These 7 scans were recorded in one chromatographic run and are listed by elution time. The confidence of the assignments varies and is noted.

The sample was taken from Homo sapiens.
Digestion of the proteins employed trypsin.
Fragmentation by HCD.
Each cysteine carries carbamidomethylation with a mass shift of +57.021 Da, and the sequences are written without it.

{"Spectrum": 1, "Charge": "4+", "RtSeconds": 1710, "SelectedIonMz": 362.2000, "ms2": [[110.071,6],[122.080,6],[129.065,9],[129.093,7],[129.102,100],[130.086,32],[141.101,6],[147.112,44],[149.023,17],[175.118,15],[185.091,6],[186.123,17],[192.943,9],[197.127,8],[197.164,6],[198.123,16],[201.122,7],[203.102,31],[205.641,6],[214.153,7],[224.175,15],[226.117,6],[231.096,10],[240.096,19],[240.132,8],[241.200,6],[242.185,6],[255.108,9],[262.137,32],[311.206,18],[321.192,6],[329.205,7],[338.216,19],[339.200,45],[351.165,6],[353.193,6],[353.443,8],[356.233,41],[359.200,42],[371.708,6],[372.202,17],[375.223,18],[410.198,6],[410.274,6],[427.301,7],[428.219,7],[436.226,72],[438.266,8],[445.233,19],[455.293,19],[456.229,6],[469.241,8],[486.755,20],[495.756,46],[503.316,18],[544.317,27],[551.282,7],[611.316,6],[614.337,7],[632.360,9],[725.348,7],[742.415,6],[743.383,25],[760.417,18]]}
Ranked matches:
  KLNVTEQEKIDK selected as M+1 (0.70)
  KLN(deam)VTEQEKIDK (0.20)
The extra dalton could be deamidation or an isotope peak.
Fragment assignments, taking the likeliest candidate: y1-H2O (129.102), y7-H2O^2 (436.226), y8^2 (495.756), b3-NH3 (339.200), y1 (147.112), y2 (262.137), y1-NH3 (130.086), int. TE-CO (203.102), y6-NH3 (743.383), y8-H2O^2 (486.755), y7^2 (445.233), b3-H2O (338.216), b4 (455.293), y4 (503.316), y6 (760.417), y3 (375.223), y6-NH3^2 (372.202), b2-H2O (224.175), int. TE (231.096), y5 (632.360), b4-NH3 (438.266), a4 (427.301), int. VT (201.122), y6-H2O^2 (371.708), b2 (242.185)

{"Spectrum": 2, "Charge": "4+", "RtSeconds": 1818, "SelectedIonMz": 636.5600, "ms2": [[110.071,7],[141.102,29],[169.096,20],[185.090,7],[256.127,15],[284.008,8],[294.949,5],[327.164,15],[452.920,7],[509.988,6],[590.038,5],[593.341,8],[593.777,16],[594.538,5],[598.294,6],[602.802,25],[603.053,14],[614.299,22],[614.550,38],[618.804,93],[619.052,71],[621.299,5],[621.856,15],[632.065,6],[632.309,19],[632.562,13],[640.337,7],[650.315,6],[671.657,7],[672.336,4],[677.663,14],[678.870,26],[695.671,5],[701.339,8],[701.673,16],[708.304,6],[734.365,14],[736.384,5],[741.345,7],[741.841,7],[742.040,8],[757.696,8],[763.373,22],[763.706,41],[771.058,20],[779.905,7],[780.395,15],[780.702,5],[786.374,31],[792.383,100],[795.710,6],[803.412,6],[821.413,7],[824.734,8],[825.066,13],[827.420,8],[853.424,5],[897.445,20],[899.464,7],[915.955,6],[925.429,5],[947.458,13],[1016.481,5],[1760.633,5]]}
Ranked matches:
  APSSVAHTSM(ox)SDNGGFKRPLAPSGR (0.90)
Mass error: -9.3 ppm; Bond coverage: 14 of 24
Fragment assignments: y23^3 (792.383), y24^4 (618.804), y24^4 iso1 (619.052), y22^3 iso1 (763.706), a2 (141.102), y13^2 (678.870), y22^3 (763.373), b2 (169.096), prec-NH3^4 (632.309), y20^3 iso1 (701.673), b3 (256.127), y12^2 (621.856), y19^3 (677.663), y21^3 (734.365), y24^3 iso1 (825.066), y18^2 (947.458), prec-NH3^4 iso1 (632.562), y24^3 (824.734), y11^2 (593.341), y20^3 (701.339), y15^2 (779.905), Imm-H (110.071), y13^3 (452.920), prec-H2O^4 (632.065), b7 (650.315), y17^3 (598.294), y23^4 (594.538), y14^2 (736.384), y16^2 (853.424)

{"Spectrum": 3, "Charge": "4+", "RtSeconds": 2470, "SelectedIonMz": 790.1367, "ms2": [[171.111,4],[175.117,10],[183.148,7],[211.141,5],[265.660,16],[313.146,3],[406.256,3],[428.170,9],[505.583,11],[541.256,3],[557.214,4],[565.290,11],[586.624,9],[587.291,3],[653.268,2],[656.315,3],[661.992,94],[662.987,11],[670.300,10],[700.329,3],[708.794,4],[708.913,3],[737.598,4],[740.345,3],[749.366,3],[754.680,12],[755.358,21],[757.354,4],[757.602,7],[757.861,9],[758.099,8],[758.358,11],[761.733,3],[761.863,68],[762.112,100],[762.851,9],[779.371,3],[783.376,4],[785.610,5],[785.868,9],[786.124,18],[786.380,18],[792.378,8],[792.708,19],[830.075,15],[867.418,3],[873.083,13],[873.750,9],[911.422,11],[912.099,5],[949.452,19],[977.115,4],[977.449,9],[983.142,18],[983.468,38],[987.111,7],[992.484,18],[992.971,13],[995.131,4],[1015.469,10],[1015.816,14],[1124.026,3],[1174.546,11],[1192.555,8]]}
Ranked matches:
  IPTNDELLYDPEKDNRDQAWVDAQRR (0.99)
Mass error: -1.5 ppm; Bond coverage: 15 of 25
Fragment assignments: y16^3 (661.992), y16-H2O^2 (983.468), y23^3 (949.452), y19^3 iso1 (792.708), prec-NH3^4 iso2 (786.380), prec-NH3^4 iso1 (786.124), y16^2 (992.484), y24^3 (983.142), y4^2 (265.660), y20^3 (830.075), y21^3 (873.083), y18^3 (754.680), y12^2 iso1 (758.358), b10 (1174.546), y12^3 (505.583), y9^2 (565.290), y22^3 (911.422), y1 (175.117), b6 (670.300), y25^3 (1015.469), prec-NH3^4 (785.868), y12^2 (757.861), int. PTND (428.170), y14^3 (586.624), y19^3 (792.378), a2 (183.148), b2 (211.141), b7 (783.376), y24^4 (737.598), b25^3 (995.131), int. PTNDE (557.214), int. PTN (313.146), y12-NH3^2 (749.366), b5 (541.256), y17^3 (700.329), b6-NH3 (653.268)

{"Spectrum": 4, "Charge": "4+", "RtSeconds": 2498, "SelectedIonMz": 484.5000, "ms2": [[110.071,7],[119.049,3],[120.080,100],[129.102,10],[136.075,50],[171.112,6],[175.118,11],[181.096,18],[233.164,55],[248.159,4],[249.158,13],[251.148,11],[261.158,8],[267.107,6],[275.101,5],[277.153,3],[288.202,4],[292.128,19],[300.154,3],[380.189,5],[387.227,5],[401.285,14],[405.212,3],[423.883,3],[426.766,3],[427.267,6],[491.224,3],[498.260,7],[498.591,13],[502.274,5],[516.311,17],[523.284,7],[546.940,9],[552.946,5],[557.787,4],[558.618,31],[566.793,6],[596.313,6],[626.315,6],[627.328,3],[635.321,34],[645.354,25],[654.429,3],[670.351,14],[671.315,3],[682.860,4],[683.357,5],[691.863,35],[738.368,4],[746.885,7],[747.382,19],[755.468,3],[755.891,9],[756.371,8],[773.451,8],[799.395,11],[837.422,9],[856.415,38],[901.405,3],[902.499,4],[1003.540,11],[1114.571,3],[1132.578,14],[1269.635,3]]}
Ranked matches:
  FLYQLHETEKEDLIR selected as M+1 (0.70)
  FLYQ(deam)LHETEKEDLIR (0.20)
The extra dalton could be deamidation or an isotope peak.
Fragment assignments, taking the likeliest candidate: Imm-F (120.080), a2 (233.164), Imm-Y (136.075), y11^2 (691.863), y10^2 (635.321), y13^3 (558.618), y5 (645.354), y12-NH3^2 (747.382), int. YQ (292.128), y4 (516.311), y9 (1132.578), y3 (401.285), int. LY-CO (249.158), y8 (1003.540), int. LH (251.148), y1 (175.118), y12^2 (755.891), y13^2 (837.422), b2 (261.158), y6 (773.451), y12-H2O^2 (746.885), Imm-H (110.071), y14^3 (596.313), y9^2 (566.793), int. HE (267.107), y10-H2O^2 (626.315), y8^2 (502.274), y6^2 (387.227), y11-H2O^2 iso1 (683.357), int. LHE (380.189), y9-H2O^2 (557.787), y11-H2O^2 (682.860), y2 (288.202), int. LYQ (405.212), y10 (1269.635), int. LY (277.153), y9-H2O (1114.571), y10^3 (423.883)

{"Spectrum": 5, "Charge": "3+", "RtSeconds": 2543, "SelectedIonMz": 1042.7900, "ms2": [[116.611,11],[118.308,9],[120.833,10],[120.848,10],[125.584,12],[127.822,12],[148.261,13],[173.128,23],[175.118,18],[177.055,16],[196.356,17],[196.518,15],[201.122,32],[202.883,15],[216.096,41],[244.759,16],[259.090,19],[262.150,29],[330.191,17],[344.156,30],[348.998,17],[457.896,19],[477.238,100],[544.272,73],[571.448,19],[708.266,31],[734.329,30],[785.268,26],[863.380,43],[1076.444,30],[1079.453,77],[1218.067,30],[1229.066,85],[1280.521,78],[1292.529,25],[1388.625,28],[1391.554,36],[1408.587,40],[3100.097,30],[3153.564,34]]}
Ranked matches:
  SLSQQPQDTFDLEEVQSNSEEEQSQSR selected as M+1 (0.65)
  SLSQQPQ(deam)DTFDLEEVQSNSEEEQSQSR (0.25)
The extra dalton could be deamidation or an isotope peak.
Fragment assignments, taking the likeliest candidate: y4 (477.238), y11 (1280.521), y9 (1079.453), b5 (544.272), y7 (863.380), int. SQ (216.096), y12 (1408.587), y12-NH3 (1391.554), b2 (201.122), int. SQQ (344.156), y2 (262.150), a2 (173.128), int. EE (259.090), y1 (175.118)

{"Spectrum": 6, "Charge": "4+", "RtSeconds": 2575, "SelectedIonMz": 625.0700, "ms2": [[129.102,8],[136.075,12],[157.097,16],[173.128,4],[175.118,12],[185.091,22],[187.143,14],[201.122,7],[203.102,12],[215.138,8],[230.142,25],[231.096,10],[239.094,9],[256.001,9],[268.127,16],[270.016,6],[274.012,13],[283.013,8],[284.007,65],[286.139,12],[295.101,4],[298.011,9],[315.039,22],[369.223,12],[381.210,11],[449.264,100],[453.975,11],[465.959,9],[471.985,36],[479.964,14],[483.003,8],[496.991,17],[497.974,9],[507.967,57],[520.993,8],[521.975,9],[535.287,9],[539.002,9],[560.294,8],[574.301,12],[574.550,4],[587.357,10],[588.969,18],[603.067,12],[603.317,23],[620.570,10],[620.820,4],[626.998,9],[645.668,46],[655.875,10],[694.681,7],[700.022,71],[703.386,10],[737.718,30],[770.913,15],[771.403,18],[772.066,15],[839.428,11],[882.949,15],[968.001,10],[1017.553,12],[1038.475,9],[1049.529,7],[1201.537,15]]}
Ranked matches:
  SPTLYGISHDDLKGDPLLDQRR selected as M+1 (0.90)
Bond coverage: 14 of 21
Fragment assignments: y7^2 (449.264), y18^3 (700.022), y17^3 (645.668), y19^3 (737.718), y3^2 (230.142), y21^4 iso1 (603.317), b2 (185.091), y20^3 (771.403), y15^3 (588.969), b3-H2O (268.127), a2 (157.097), y13^2 (770.913), y15^2 (882.949), int. TL-CO (187.143), y4 (574.301), y1 (175.118), Imm-Y (136.075), y21^4 (603.067), b3 (286.139), y14^2 (839.428), b4-H2O (381.210), y11^2 (655.875), y17^2 (968.001), prec-NH3^4 (620.570), y9^2 (535.287), int. TL (215.138), int. IS (201.122), y18^2 (1049.529), int. IS-CO (173.128), prec-NH3^4 iso1 (620.820)

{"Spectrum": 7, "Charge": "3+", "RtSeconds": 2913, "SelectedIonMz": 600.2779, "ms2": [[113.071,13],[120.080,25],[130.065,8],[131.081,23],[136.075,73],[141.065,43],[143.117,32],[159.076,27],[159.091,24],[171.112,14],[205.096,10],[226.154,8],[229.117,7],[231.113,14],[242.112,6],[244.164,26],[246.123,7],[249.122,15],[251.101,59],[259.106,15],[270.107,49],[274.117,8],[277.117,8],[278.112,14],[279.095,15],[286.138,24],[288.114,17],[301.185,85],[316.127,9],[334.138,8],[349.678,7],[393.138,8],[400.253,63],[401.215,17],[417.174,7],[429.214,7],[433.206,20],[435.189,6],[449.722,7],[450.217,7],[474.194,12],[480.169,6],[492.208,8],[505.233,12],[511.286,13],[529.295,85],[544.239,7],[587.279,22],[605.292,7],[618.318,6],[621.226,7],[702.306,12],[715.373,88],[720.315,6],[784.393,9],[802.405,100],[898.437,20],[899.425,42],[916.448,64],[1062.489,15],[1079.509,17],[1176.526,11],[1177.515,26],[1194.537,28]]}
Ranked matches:
  GTEFGIDYNSWEVGPK (0.99)
Mass error: -5.1 ppm; Bond coverage: 13 of 15
Fragment assignments: y7 (802.405), y6 (715.373), y5 (529.295), y3 (301.185), Imm-Y (136.075), y8 (916.448), y4 (400.253), int. DY-CO (251.101), b3-H2O (270.107), b2-H2O (141.065), y8-NH3 (899.425), int. GI-CO (143.117), y10 (1194.537), b2 (159.076), y2 (244.164), y10-NH3 (1177.515), Imm-F (120.080), int. GID (286.138), Imm-W (159.091), a2 (131.081), b6-H2O (587.279), int. FGID (433.206), y8-H2O (898.437), y9 (1079.509), b3 (288.114), int. EF-H2O (259.106), int. DY (279.095), y9-NH3 (1062.489), int. EF-CO (249.122), int. YN (278.112), int. GI (171.112), y5-H2O (511.286), b7-H2O (702.306), b5-H2O (474.194), y10-H2O (1176.526), int. FG (205.096), int. WE (316.127), y7-H2O (784.393), int. SW (274.117), int. EF (277.117), b5 (492.208), int. EFG (334.138), int. DYN (393.138), y2-H2O (226.154), y8-NH3^2 (450.217), y6-NH3^2 (349.678), y8-H2O^2 (449.722), int. ID (229.117), int. SW-CO (246.123), b6 (605.292), b4-H2O (417.174), int. DYNS (480.169), b7 (720.315), b4 (435.189)